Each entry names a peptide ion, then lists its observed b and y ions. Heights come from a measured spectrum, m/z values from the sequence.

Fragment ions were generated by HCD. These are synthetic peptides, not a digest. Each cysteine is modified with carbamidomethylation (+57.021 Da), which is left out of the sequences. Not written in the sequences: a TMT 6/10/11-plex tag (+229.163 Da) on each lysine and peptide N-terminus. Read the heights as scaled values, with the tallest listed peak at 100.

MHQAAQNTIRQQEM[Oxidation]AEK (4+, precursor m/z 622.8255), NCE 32
(249.638) 4 b2^2, (313.668) 99 b3^2, (349.186) 100 b4^2, (361.211) 9 b1, (362.199) 4 y4^2, (376.276) 21 y1, (384.705) 44 b5^2, (426.720) 2 y5^2
(448.734) 23 b6^2, (498.270) 49 b2, (503.603) 1 b11^3, (505.318) 22 y2, (505.756) 12 b7^2, (546.289) 4 b12^3, (556.279) 5 b8^2, (574.300) 2 y12^3
(576.355) 26 y3, (589.304) 10 b13^3, (626.328) 12 b3, (632.829) 11 y8^2, (638.315) 5 b14^3, (689.372) 16 y9^2, (690.872) 4 b10^2, (697.365) 13 b4
(723.391) 7 y4, (739.895) 20 y10^2, (754.901) 4 b11^2, (768.402) 16 b5, (796.917) 47 y11^2, (818.931) 7 b12^2, (852.433) 17 y5, (860.946) 31 y12^2
(883.452) 11 b13^2, (896.461) 27 b6, (931.983) 10 y14^2, (956.970) 2 b14^2

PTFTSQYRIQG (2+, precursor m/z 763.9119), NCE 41
(204.098) 13 y2, (428.271) 55 b2, (473.283) 31 y4, (575.339) 77 b3, (605.825) 29 b8^2, (636.346) 28 y5, (676.387) 93 b4, (763.419) 99 b5
(764.405) 100 y6, (851.437) 42 y7, (891.477) 98 b6, (952.485) 45 y8, (1054.541) 31 b7, (1099.553) 43 y9, (1200.601) 40 y10

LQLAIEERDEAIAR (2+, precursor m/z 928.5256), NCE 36
(175.119) 100 y1, (246.156) 9 y2, (343.254) 76 b1, (430.277) 48 y4, (471.313) 62 b2, (480.249) 7 y8^2, (559.320) 94 y5, (584.397) 31 b3
(649.369) 19 b9^2, (655.434) 50 b4, (674.347) 31 y6, (693.373) 9 y12^2, (749.409) 13 b11^2, (768.518) 38 b5, (805.951) 22 b12^2, (830.448) 11 y7
(841.470) 29 b13^2, (897.561) 44 b6, (959.490) 24 y8, (1026.603) 20 b7, (1182.704) 14 b8, (1272.654) 14 y11, (1297.731) 59 b9, (1426.774) 17 b10
(1497.811) 9 b11, (1681.932) 28 b13

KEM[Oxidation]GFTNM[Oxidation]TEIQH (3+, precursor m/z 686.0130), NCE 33
(156.077) 100 y1, (284.135) 12 y2, (294.218) 1 b1^2, (358.739) 5 b2^2, (397.219) 7 y3, (432.257) 2 b3^2, (460.767) 1 b4^2, (526.262) 2 y4
(534.302) 6 b5^2, (584.825) 6 b6^2, (587.428) 2 b1, (627.310) 1 y5, (641.847) 20 b7^2, (715.365) 12 b8^2, (716.471) 1 b2, (765.888) 10 b9^2
(830.410) 35 b10^2, (886.952) 18 b11^2, (950.981) 6 b12^2

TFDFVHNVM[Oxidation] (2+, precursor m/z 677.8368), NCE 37
(166.053) 10 y1, (265.122) 5 y2, (331.218) 5 b1, (379.165) 2 y3, (478.286) 4 b2, (488.758) 27 b6^2, (516.224) 4 y4, (545.780) 25 b7^2
(593.313) 74 b3, (595.314) 4 b8^2, (740.382) 82 b4, (839.450) 100 b5, (976.509) 4 b6, (1090.552) 1 b7

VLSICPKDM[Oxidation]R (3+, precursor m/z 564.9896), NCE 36
(175.119) 7 y1, (322.154) 23 y2, (329.239) 10 b1, (442.323) 7 b2, (529.355) 12 b3, (628.894) 5 b7^2, (642.439) 10 b4, (682.865) 2 y9^2
(686.407) 100 b8^2, (759.925) 2 b9^2, (802.469) 6 b5